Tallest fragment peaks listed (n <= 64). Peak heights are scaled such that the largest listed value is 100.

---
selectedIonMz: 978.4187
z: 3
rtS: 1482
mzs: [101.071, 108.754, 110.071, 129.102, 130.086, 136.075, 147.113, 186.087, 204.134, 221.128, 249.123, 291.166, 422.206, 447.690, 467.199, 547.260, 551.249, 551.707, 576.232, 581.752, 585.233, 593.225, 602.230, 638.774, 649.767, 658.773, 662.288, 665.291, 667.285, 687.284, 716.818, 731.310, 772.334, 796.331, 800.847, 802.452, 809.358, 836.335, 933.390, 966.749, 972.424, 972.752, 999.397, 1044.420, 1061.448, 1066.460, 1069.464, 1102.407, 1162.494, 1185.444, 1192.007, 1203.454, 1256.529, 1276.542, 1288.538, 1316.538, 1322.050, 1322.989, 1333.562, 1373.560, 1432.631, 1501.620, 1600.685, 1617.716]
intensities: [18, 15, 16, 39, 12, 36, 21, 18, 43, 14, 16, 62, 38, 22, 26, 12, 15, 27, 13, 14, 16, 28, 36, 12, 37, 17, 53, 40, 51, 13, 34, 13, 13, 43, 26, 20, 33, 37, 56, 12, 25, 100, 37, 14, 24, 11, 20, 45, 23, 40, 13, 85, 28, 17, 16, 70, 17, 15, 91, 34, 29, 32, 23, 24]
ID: RFNEDC(+71.04)YCTIGQVGNTQHMNEMSGK - strong, 90%
Mods: propionamide on C6; Chemical formula: C119H185N37O42S4; Calculated monoisotopic mass: 2932.2361 Da; Error: -0.6 ppm; Bond coverage: 21 of 24; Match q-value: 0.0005; Source protein: Large ribosomal subunit protein uL2 (rplB, B2UMT7); Taxon: Akkermansia muciniphila; Measured neutral mass: 2932.234 Da; Residues whose order the peaks leave open: R1-E4
Matched peaks:
101.071	immonium Q
110.071	immonium H
129.102	y1-H2O+
130.086	y1-NH3+
136.075	immonium Y
147.113	y1+
186.087	internal GQ
204.134	y2+
291.166	y3+
422.206	y4+
467.199	y8++
547.260	b4+
551.249	y5+
551.707	b8++
581.752	y10++
593.225	b9-H2O++
602.230	b9++
638.774	y11++
649.767	b10-H2O++
658.773	b10++
662.288	b5+
665.291	y6+
667.285	y12++
687.284	b11++
716.818	y13++
772.334	y14-NH3++
796.331	y7+
800.847	b13++
809.358	y15++
836.335	b6+
933.390	y8+
999.397	b7+
1044.420	y9-NH3+
1061.448	y9+
1069.464	b18++
1102.407	b8+
1162.494	y10+
1185.444	b9-H2O+
1192.007	b20++
1203.454	b9+
1256.529	b21++
1276.542	y11+
1288.538	a10+
1316.538	b10+
1322.050	b22++
1333.562	y12+
1373.560	b11+
1432.631	y13+
1501.620	b12+
1600.685	b13+
1617.716	y15+

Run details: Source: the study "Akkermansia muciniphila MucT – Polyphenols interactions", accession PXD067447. The material is from Akkermansia muciniphila ATCC BAA-835. Recorded for this sample: strain: MucT (ATCC BAA-835); material: cells; medium: basal medium; treatment: vehicle control; time: 21 h. The peptides come from proteins digested with trypsin. The instrument in this experiment was Orbitrap Exploris 480; ions were fragmented by HCD.